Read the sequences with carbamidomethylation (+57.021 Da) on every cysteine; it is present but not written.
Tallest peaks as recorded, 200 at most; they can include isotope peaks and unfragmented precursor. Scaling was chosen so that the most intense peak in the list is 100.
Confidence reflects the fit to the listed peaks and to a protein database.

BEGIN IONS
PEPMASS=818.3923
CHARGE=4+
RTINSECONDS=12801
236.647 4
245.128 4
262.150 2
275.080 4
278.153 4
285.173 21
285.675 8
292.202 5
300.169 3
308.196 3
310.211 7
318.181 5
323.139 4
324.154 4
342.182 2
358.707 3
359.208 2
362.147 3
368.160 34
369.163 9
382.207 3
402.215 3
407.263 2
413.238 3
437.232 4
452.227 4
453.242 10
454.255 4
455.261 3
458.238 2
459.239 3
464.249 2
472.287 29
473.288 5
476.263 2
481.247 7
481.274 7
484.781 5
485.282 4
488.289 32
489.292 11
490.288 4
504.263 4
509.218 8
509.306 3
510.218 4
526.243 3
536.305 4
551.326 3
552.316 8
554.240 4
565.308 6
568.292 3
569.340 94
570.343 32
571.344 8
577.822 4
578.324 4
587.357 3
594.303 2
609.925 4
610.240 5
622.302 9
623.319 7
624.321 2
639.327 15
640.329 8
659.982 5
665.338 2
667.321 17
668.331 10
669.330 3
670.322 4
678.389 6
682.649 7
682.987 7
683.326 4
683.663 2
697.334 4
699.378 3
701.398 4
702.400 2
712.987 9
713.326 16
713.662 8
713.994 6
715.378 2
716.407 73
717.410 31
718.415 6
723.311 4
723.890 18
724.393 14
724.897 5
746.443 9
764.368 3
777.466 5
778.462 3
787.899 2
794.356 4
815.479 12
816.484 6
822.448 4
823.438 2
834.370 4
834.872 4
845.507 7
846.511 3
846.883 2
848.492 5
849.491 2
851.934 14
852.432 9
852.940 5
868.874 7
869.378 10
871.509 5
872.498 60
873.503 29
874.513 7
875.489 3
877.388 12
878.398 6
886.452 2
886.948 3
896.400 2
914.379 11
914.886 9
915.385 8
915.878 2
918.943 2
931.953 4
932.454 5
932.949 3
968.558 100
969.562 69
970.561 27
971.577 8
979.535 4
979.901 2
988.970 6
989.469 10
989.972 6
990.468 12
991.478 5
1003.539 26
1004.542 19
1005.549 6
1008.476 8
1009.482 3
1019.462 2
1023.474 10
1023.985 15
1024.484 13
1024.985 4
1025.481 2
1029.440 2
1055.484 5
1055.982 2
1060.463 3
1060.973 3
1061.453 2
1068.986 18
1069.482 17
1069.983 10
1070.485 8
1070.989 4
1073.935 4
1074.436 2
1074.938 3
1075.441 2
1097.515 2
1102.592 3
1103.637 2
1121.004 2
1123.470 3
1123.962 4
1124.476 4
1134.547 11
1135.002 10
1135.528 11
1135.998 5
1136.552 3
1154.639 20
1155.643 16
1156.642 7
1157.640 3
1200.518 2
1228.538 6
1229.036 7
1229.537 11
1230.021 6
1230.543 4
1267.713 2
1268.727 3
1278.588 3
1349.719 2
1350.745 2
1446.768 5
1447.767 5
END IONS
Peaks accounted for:
ion	m/z
y4++	236.65
y2-NH3+	245.13
y2+	262.15
CN internal	275.08
y5++	285.17
y5++ isotope	285.68
b3-H2O+	292.20
PLP internal	308.20
b3+	310.21
PPE internal	324.15
FPP internal	342.18
y6++	358.71
y6++ isotope	359.21
b4+	407.26
FPPI internal	455.26
y4+	472.29
y4+ isotope	473.29
PPELV internal	536.31
y5-H2O+	551.33
y5-NH3+	552.32
y5+	569.34
y5+ isotope	570.34
y5+ 2nd isotope	571.34
y6-NH3+	699.38
y6+	716.41
y6+ isotope	717.41
y6+ 2nd isotope	718.42
b7+	746.44
b14++	787.90
y7+	815.48
y7+ isotope	816.48
b8+	845.51
b8+ isotope	846.51
b15++	851.93
b15++ isotope	852.43
b15++ 2nd isotope	852.94
y8+	872.50
y8+ isotope	873.50
y8+ 2nd isotope	874.51
b16++	931.95
b16++ isotope	932.45
b16++ 2nd isotope	932.95
b17++	988.97
b17++ isotope	989.47
b17++ 2nd isotope	989.97
b17++ 3rd isotope	990.47
y9+	1003.54
y9+ isotope	1004.54
y9+ 2nd isotope	1005.55
b18-NH3++	1060.46
b18-NH3++ isotope	1060.97
b18++	1068.99
b18++ isotope	1069.48
b18++ 2nd isotope	1069.98
b18++ 3rd isotope	1070.49
b21++	1228.54
b21++ isotope	1229.04
b21++ 2nd isotope	1229.54
Call: VPLPPELVEQFGHMQCNCMMGVFPPISR
Match probability: 0.99
Modifications: only the fixed ones
Theoretical neutral mass: 3269.5316 Da
Mass error: +2.6 ppm
Intensity explained: 42%
Bond coverage: 16 of 27
Order taken from the database: V1-L3, P5-L7, E9-M14, P25-I26, S27-R28

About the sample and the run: Sample origin: Homo sapiens. Sample conditions: strain: LoVo. Digestion: trypsin. The experiment used HCD for fragmentation.